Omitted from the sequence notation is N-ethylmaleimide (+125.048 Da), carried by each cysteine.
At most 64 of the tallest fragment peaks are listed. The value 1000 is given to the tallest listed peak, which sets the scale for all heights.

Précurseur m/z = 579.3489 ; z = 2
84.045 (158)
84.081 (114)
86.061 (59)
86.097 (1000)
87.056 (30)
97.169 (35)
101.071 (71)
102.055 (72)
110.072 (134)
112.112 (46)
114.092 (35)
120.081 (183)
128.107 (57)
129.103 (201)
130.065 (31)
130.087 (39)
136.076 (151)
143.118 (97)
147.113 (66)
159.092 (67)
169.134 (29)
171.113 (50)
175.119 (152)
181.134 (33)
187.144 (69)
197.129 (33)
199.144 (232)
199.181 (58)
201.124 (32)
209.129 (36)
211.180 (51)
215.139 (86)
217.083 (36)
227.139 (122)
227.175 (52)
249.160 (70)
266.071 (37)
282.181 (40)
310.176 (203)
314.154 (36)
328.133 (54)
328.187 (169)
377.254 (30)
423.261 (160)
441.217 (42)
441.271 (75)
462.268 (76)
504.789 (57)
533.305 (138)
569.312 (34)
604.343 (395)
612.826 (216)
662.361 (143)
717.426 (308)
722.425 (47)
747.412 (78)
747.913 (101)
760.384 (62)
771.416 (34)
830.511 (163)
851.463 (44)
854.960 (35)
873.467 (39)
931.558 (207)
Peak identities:
a1 86.061
imm L/I 86.097
y1 175.119
int LT-CO 187.144
int LT-H2O 197.129
a2 199.144
int LI-CO 199.181
int SL 201.124
b2-H2O 209.129
int LT 215.139
b2 227.139
int LI 227.175
b3-H2O 310.176
b3 328.187
b4-H2O 423.261
b4 441.271
y4 462.268
y5 533.305
y6 604.343
y7 717.426
y8 830.511
y9 931.558
What it could be: {"(ac)-ALTLIAASSLR": "85%"}
Formula: C51H92N14O16 | Monoisotopic mass: 1156.6816 Da | Precursor error: +1.4 ppm | Share of listed intensity explained: 56% | Backbone bonds with an ion: 7 of 10 | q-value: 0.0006 | Protein: Cullin-associated NEDD8-dissociated protein 1 (Cand1, Q9VKY2) | Location: 630-640 | Neutral mass: 1156.683 Da | Order not shown by the fragments: A1-L2, S8-L10

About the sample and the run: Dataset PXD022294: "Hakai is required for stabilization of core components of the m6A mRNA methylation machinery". The sample under study is from Drosophila melanogaster. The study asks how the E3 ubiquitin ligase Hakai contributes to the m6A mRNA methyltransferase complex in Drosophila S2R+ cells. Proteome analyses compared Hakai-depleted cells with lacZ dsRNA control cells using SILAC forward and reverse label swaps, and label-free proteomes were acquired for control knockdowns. Sample conditions: strain: S2R+; material: cells; genotype: control knockdown (lacZ dsRNA). Cleaved with trypsin. Measured on Q Exactive Plus (HCD).